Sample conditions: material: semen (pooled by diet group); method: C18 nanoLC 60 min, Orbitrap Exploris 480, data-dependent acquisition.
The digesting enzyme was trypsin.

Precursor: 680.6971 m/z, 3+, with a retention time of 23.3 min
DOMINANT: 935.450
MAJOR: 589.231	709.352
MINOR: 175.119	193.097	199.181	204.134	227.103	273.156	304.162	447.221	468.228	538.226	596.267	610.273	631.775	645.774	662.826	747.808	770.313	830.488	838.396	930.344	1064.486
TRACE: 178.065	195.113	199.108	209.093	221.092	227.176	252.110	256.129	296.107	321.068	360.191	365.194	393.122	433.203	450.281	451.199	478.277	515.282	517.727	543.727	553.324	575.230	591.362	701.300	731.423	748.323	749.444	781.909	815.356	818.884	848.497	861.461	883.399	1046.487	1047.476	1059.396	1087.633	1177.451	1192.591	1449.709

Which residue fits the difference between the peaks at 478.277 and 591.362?
A difference of 113.085 is observed; it matches leucine or isoleucine (L/I), residue mass 113.084.

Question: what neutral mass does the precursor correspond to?
Applying (m/z − 1.00728) × 3 yields 2039.069 Da.

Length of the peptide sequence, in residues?
The peptide is 17 residues long.

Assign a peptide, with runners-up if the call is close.
LLNHLGTVKEPEIYEER
ID confidence: 0.99
Not ruled out: none close

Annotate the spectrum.
mz,ion
175.119,y1
199.108,internal-EP-CO
199.181,a2
209.093,internal-EP-H2O
227.103,internal-EP
227.176,b2
252.110,internal-NH
304.162,y2
365.194,internal-LNH
433.203,y3
450.281,a4
468.228,y7^2+
478.277,b4
553.324,b10^2+
591.362,b5
596.267,y4
709.352,y5
731.423,b7-H2O
781.909,y13^2+
830.488,b8-H2O
838.396,y6
848.497,b8
935.450,y7
1046.487,y8-H2O
1064.486,y8
1087.633,b10-H2O
1192.591,y9